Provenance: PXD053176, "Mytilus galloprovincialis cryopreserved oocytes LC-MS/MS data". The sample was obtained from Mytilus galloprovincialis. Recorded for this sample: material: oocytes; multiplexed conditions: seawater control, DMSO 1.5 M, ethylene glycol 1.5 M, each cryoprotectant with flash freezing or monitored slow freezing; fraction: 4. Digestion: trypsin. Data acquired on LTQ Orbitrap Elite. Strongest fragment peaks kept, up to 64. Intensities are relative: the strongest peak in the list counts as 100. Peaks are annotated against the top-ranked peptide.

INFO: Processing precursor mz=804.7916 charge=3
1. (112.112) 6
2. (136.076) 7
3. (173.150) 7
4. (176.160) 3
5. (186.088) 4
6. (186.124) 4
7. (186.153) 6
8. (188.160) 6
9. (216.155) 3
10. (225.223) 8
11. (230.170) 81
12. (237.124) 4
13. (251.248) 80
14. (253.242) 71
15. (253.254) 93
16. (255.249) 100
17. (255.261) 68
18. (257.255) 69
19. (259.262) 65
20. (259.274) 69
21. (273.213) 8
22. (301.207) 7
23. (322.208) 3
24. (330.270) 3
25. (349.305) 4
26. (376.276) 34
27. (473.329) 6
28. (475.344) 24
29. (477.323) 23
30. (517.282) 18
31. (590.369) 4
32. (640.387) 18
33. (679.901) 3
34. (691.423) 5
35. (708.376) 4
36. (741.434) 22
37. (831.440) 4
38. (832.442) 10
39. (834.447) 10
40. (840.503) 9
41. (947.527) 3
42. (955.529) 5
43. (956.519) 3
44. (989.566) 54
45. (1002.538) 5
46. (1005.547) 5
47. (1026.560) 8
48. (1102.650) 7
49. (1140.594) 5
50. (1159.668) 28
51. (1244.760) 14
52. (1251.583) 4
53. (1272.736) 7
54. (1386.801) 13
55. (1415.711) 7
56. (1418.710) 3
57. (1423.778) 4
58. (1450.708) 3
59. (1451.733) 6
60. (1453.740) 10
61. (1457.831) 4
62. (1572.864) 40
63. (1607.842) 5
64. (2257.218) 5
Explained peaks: 376.276 (y1 +K[+229.1629]), 477.323 (y2 +T), 640.387 (y3 +Y), 741.434 (y4 +T), 840.503 (y5 +V), 955.529 (y6 +D), 1026.560 (y7 +A), 301.207 (b1 +[+229.1629]-A), 517.282 (b3 +TD), 989.566 (b5 +K[+229.1629]D), 1102.650 (b6 +I), 1159.668 (b7 +G), 1386.801 (b9 +IN), 1457.831 (b10 +A), 1572.864 (b11 +D), 273.213 (a1), 136.076 (Y immonium), 230.170 (tag ion)
Matches:
  [+229.1629]-ATDK[+229.1629]DIGINADVTYTK[+229.1629], near certain
Formula: C98[13C]12H181N22[15N]3O34 | Calculated mass: 2411.3516 Da | Explained intensity: 32% | Bond coverage: 12 of 15 | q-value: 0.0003